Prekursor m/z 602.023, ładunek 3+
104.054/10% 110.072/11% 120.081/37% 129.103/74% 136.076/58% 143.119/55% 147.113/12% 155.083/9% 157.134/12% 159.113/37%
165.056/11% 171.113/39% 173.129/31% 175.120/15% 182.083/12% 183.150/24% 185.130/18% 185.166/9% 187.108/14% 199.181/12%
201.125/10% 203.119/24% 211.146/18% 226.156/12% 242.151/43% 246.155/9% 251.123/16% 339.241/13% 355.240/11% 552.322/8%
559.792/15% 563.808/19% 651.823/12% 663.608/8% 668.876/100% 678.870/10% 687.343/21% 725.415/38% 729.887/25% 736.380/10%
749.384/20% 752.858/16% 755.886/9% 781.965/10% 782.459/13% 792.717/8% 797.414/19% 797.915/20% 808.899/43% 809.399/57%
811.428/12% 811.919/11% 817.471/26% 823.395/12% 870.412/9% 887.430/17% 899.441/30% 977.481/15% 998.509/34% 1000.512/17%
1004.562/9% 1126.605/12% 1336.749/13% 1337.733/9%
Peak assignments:
120.081	imm. F
129.103	y1-H2O
136.076	imm. Y
143.119	a2
147.113	y1
157.134	LA-CO internal
171.113	b2
183.150	IP-CO internal
185.130	LA internal
187.108	y2-NH3
211.146	IP internal
242.151	b3
339.241	PLK internal
355.240	b4
563.808	y9++
668.876	y11++
725.415	y12++
736.380	y6
781.965	y13++
817.471	y14++
899.441	y7
998.509	y8
1126.605	y9
1336.749	y11
Peptide: GLALIPLKVYFNDRGK [99%]
Modified residues: none
Molecular formula: C85H138N22O21
Monoisotopic mass: 1803.0407 Da
Backbone bonds with an ion: 9 of 15

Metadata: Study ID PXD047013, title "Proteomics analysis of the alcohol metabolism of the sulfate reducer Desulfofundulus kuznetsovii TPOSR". The sample was obtained from Desulfofundulus sp. TPOSR. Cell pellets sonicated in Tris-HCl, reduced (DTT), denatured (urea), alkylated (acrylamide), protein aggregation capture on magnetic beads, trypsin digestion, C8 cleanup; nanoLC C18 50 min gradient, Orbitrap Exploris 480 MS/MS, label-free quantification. Conditions of this sample: strain: TPOSR (DSM 110707); genome: GCF_011393055.1; material: cells; treatment: lactate (20 mM) as electron donor; time: mid-exponential phase. The proteins underwent trypsin digestion. Tandem mass spectra were obtained on Orbitrap Exploris 480 by means of HCD fragmentation.